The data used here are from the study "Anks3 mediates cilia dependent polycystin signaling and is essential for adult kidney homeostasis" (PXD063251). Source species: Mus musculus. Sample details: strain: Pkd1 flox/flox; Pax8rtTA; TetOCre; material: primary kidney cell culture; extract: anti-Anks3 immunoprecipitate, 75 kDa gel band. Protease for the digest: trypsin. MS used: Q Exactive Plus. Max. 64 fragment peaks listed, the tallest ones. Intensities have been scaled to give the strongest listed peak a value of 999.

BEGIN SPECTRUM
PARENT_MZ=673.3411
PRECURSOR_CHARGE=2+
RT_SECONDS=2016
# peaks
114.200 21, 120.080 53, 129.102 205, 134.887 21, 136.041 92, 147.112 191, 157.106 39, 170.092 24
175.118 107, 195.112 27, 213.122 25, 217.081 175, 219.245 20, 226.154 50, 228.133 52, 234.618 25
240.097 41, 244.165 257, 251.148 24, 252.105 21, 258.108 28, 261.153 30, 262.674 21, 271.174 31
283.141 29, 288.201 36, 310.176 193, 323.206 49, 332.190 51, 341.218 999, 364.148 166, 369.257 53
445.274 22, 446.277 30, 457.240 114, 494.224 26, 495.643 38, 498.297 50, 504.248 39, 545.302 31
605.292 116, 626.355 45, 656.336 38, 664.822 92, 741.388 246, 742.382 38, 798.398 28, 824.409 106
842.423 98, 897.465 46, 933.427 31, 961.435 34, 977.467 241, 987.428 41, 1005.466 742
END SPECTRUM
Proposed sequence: RIVEQDTM(diox)PPK
Reliability: 90%
Other possibilities: none
Elemental formula: C56H96N16O20S; Theoretical neutral mass: 1344.6708 Da; Intensity explained: 71%; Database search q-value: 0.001; Measured neutral mass: 1344.668 Da; Residues whose order the peaks leave open: R1-V3
Annotated peaks:
m/z 129.102: y1-H2O
m/z 147.112: y1
m/z 195.112: int PP
m/z 217.081: int DT
m/z 226.154: y2-H2O
m/z 240.097: int EQ-H2O
m/z 244.165: y2
m/z 258.108: int EQ
m/z 323.206: y3-H2O
m/z 341.218: y3
m/z 369.257: b3
m/z 494.224: b8-H2O++
m/z 498.297: b4
m/z 504.248: y4
m/z 605.292: y5
m/z 626.355: b5
m/z 664.822: prec-NH3++
m/z 741.388: b6
m/z 824.409: b7-H2O
m/z 842.423: b7
m/z 977.467: a8
m/z 1005.466: b8